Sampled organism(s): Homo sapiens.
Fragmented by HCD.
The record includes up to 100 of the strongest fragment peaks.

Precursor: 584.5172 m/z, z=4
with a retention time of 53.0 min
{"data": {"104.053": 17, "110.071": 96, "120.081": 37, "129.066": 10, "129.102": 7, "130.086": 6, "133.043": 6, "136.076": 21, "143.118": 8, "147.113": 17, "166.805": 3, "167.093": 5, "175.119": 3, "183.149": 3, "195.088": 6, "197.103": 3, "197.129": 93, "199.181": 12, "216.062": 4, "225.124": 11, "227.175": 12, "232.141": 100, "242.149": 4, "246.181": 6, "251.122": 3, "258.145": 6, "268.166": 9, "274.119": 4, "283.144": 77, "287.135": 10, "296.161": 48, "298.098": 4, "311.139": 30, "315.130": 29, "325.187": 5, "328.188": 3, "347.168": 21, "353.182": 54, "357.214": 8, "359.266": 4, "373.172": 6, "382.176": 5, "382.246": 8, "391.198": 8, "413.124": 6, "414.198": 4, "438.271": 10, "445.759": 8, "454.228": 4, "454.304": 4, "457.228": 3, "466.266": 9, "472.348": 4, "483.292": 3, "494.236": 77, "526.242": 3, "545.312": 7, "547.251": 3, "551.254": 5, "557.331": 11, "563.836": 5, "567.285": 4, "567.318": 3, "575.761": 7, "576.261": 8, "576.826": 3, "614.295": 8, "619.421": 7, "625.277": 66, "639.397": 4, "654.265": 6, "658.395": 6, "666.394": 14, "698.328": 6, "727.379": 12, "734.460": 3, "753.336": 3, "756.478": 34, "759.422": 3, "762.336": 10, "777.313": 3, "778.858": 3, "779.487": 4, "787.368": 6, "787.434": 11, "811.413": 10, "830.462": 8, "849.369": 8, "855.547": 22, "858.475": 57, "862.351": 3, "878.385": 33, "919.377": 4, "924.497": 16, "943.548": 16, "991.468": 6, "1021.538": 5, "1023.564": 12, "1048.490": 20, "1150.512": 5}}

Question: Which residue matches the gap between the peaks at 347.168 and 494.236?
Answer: The gap comes to 147.068. The residue that fits is phenylalanine (F), residue mass 147.068.

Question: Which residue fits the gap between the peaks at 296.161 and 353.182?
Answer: Gap 57.021: glycine (G), residue mass 57.021.

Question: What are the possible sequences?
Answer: [Gln->pyro-Glu]-QIAGLC[Carbamidomethyl]HDLGHGPFSHMFDGR
P(correct): 99%

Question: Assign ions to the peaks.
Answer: 232.141 (y2), 110.071 (Imm-H), 197.129 (a2), 494.236 (y4), 625.277 (y5), 353.182 (b4), 296.161 (b3), 120.081 (Imm-F), 878.385 (b8), 347.168 (y3), 1048.490 (b10), 104.053 (Imm-M), 225.124 (b2), 129.066 (int. AG), 438.271 (a5), 762.336 (y6), 466.266 (b5), 268.166 (a3), 849.369 (y7), 576.261 (y10^2+i), 575.761 (y10^2), 787.368 (b15^2), 413.124 (int. C[Carbamidomethyl]HD), 195.088 (int. GH), 133.043 (Imm-C(cam)), 373.172 (b7-18^2), 991.468 (b9), 325.187 (a4), 1150.512 (y10), 167.093 (int. GH-28), 298.098 (int. C[Carbamidomethyl]H), 242.149 (int. IAG), 175.119 (y1), 778.858 (b15-17^2), 547.251 (y9^2)

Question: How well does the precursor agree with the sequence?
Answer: The deviation from the calculated m/z of 584.5178 is -1.1 ppm.

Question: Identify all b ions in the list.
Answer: b2, b3, b4, b5, b8, b9, b10 and b15.